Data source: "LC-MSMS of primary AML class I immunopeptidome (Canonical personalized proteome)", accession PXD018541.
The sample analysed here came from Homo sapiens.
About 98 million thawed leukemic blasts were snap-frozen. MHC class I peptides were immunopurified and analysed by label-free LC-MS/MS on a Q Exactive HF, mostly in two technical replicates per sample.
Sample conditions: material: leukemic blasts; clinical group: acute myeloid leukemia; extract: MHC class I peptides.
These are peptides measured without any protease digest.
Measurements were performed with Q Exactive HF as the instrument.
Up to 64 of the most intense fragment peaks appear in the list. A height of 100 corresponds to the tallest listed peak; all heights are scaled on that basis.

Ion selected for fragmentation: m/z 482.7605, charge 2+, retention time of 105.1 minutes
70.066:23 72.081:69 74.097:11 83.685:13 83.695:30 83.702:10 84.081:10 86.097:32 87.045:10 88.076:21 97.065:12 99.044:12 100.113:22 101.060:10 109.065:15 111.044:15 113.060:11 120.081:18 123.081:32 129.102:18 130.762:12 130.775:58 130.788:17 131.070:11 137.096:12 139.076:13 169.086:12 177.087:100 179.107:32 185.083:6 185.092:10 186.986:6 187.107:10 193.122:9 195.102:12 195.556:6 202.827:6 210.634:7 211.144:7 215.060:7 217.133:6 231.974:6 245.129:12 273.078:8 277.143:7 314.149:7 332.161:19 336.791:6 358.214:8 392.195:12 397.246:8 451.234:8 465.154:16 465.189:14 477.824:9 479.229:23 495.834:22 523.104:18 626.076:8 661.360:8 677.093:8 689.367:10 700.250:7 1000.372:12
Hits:
  SPFFPLVSA [99%]
Mods: none; Precursor mass error: -0.1 ppm; Explained intensity: 34%; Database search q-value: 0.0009; Protein: Testis-expressed protein 10 (TEX10, Q9NXF1); Species: Homo sapiens; Measured neutral mass: 963.506 Da
Labelled peaks: immonium P (70.066), immonium V (72.081), immonium L/I (86.097), immonium F (120.081), y2 (177.087), b2 (185.092), b3-H2O (314.149), b3 (332.161), internal FPL (358.214), internal PFF (392.195), internal PLVS (397.246), a4 (451.234), b4 (479.229), b6 (689.367)